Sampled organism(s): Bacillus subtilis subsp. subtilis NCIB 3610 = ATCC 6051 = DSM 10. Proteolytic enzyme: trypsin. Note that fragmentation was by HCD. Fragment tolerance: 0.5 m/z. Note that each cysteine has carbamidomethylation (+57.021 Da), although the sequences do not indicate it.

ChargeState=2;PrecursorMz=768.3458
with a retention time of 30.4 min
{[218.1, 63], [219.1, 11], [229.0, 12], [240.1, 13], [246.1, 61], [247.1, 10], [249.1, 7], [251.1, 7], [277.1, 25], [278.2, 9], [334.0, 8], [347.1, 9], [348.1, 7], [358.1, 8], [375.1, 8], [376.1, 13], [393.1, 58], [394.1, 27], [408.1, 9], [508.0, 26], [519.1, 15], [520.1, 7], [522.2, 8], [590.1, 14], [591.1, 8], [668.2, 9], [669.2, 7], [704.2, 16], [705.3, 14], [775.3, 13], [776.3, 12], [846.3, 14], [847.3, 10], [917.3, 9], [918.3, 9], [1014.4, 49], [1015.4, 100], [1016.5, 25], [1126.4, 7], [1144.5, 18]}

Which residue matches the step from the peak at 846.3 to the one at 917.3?
Taking the difference yields 71.0, in agreement with alanine (A), residue mass 71.0.

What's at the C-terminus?
That is lysine (K).

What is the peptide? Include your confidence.
1. NMFEPAAANAGDAEK	very high, 99%

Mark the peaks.
218.1 (a2); 229.0 (b2-NH3); 246.1 (b2); 347.1 (y3); 375.1 (b3-H2O); 376.1 (b3-NH3); 393.1 (b3); 519.1 (y5); 520.1 (y5 iso1); 522.2 (b4); 590.1 (y6); 704.2 (y7); 775.3 (y8); 846.3 (y9); 917.3 (y10); 1014.4 (y11); 1126.4 (y12-NH3)

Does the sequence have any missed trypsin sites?
The peptide contains none.

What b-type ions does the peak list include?
b2, b3 and b4.

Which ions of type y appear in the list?
y3, y5, y6, y7, y8, y9, y10 and y11.

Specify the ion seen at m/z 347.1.
The annotation at m/z 347.1 is y3, which stands for the last 3 residues (AEK), charge 1+.